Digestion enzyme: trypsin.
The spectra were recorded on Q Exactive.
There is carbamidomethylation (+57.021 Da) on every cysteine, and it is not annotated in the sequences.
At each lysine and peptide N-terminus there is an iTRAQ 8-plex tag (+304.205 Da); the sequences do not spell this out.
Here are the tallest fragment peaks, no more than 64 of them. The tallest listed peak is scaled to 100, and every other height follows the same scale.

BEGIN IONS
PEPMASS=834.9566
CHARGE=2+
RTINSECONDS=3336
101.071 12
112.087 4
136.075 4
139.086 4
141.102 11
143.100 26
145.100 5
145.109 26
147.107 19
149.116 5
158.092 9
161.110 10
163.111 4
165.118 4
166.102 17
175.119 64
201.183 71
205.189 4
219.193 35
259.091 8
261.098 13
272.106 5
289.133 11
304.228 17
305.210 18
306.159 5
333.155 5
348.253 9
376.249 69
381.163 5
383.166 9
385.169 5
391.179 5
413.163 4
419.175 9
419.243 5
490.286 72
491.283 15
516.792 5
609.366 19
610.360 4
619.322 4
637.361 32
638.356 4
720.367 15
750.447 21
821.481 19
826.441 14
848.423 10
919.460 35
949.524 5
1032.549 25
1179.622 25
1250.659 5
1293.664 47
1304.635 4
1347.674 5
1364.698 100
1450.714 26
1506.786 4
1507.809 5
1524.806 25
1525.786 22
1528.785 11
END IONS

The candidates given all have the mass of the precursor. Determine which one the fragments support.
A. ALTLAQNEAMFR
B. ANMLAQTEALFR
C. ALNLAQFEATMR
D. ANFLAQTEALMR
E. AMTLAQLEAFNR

D, peptide ANFLAQTEALMR.

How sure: 0.99
Annotated peaks: 101.071 Imm-Q, 112.087 Imm-R-NH3, 158.092 y1-NH3, 175.119 y1, 289.133 y2-NH3, 305.210 tag ion, 306.159 y2, 348.253 a1, 376.249 b1, 419.243 y3, 490.286 b2, 609.366 a3, 619.322 y5, 637.361 b3, 720.367 y6, 750.447 b4, 821.481 b5, 826.441 prec-NH3²⁺, 848.423 y7, 919.460 y8, 949.524 b6, 1032.549 y9, 1179.622 b8, 1250.659 b9, 1293.664 y11